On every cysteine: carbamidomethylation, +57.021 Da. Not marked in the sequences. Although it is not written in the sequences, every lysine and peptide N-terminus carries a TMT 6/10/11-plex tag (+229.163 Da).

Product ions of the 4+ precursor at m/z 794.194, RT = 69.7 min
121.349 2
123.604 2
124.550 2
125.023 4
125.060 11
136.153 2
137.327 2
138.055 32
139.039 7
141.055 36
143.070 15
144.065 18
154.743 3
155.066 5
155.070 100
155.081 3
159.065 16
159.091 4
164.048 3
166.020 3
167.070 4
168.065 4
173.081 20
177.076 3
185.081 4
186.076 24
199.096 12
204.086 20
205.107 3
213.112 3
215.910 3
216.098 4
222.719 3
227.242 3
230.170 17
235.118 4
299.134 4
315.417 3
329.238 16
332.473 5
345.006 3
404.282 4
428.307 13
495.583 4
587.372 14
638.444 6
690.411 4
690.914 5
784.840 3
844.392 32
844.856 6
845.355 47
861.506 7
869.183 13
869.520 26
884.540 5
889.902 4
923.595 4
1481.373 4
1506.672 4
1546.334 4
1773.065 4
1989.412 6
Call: none found
Measured neutral mass: 3172.747 Da

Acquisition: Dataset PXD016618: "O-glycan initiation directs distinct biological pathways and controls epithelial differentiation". Material from Homo sapiens was analysed. The protein sample was treated with trypsin for digestion.